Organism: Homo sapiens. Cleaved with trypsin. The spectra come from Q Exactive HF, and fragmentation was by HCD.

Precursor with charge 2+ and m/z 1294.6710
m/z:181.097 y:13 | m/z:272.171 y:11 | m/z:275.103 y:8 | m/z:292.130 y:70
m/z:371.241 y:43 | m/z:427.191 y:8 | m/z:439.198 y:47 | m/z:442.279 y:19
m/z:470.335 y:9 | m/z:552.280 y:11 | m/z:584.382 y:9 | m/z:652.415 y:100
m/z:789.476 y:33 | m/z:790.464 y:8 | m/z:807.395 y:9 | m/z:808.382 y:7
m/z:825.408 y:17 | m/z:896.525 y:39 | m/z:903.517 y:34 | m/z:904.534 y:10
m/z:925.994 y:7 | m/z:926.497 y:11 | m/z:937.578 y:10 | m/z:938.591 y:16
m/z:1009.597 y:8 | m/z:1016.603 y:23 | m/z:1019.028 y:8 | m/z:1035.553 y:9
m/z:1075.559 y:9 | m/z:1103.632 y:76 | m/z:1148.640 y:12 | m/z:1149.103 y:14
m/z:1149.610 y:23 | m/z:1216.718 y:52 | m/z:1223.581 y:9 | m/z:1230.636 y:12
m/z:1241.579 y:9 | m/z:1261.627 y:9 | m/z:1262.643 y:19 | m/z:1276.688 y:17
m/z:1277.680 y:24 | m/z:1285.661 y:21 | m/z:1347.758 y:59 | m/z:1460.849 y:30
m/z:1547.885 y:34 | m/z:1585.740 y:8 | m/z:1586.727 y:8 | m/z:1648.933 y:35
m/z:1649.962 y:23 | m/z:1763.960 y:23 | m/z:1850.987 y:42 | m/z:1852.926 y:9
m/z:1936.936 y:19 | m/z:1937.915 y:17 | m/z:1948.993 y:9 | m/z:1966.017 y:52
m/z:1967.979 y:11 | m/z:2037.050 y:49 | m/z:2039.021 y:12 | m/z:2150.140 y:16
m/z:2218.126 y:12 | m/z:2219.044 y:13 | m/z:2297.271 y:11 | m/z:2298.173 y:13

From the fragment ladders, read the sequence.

The neutral mass calculated from the precursor m/z 1294.6710 and charge 2+ is 2587.327 Da.

Starting from water plus a proton (19.018), the y series reads from the C-terminus:
y? 371.241: +352.223 = a stretch of undetermined residues
y? 442.279: +71.038 = A
y? 652.415: +210.136 = a gap (could be L/I + P, in either order)
y? 789.476: +137.061 = H
y? 903.517: +114.041 = N
y? 1016.603: +113.086 = L/I
y? 1103.632: +87.029 = S
y? 1216.718: +113.086 = L/I
y? 1347.758: +131.040 = M
y? 1460.849: +113.091 = L/I
y? 1547.885: +87.036 = S
y? 1648.933: +101.048 = T
y? 1763.960: +115.027 = D
y? 1850.987: +87.027 = S
y? 1966.017: +115.030 = D
y? 2037.050: +71.033 = A
y? 2150.140: +113.090 = L/I
Remaining mass between the last y ion and MH+: 438.19 = a stretch of undetermined residues

Here is the b series, read from the N-terminus and starting from a proton (1.007):
b2 292.130: +291.123 = a gap (could be Q + Y, in either order)
b3 439.198: +147.068 = F
b4 552.280: +113.082 = L/I
b? 1241.579: +689.299 = a stretch of undetermined residues
b? 1936.936: +695.357 = a stretch of undetermined residues

These singly charged ions give only part of the sequence: {291.123}FLADSDTSLMLSLNH{210.136}A{352.223}. Mass does not tell L from I, so L stands for either.

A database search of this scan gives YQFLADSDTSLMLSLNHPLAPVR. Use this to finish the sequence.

291.123 = YQ (calculated 291.122)
210.136 = PL (calculated 210.137)
352.223 = PVR (calculated 352.222)
The whole peptide comes to 2587.310 Da, against 2587.327 measured.

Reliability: 0.99
Peaks accounted for:
ion	m/z
y3	371.241
y4	442.279
y6	652.415
y7	789.476
y8	903.517
y9	1016.603
y10	1103.632
y11	1216.718
y12	1347.758
y13	1460.849
y14	1547.885
y15	1648.933
y16	1763.960
y17	1850.987
y17++	925.994
y18	1966.017
y19	2037.050
y19++	1019.028
y20	2150.140
y20++	1075.559
y21++	1149.103
b2	292.130
b3	439.198
b4	552.280
b11	1241.579
b17	1936.936
y18-NH3	1948.993
b2-NH3	275.103
parent-H2O++	1285.661
y17++ M+1	926.497
y21++ M+1	1149.610